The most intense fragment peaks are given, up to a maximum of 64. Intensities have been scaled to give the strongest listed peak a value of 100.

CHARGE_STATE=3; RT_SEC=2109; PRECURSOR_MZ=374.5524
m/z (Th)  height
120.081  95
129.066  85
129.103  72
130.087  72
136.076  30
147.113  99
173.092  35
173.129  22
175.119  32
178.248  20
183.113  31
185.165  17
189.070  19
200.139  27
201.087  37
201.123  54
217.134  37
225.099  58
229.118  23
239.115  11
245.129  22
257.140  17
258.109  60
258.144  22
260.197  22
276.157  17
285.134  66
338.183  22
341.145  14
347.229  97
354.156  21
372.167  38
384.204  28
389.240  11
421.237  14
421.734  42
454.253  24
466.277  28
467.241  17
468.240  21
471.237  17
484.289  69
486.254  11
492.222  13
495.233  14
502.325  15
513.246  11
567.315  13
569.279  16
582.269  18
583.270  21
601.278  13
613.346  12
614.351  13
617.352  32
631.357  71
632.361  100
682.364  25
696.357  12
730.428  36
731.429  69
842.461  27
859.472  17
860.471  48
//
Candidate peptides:
1. IVNILDHAAR - leaning
Fragment ions: 175.119 (y1) | 185.165 (a2) | 454.253 (y4) | 569.279 (y5) | 682.364 (y6) | 859.472 (b8-17)
Probably mixed in: MGAEVFHSLK (3+, m/z 373.53): 147.113 (y1) | 189.070 (b2) | 260.197 (y2) | 347.229 (y3) | 484.289 (y4) | 631.357 (y5) | 730.428 (y6)

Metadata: Species sampled: Moorella thermoacetica ATCC 39073. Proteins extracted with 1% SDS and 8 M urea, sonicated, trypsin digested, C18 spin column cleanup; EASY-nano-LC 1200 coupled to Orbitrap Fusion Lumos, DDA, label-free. Recorded for this sample: strain: ATCC 39073. Enzyme used for proteolysis: trypsin. Fragment spectra were generated by HCD and measured on Orbitrap Fusion Lumos.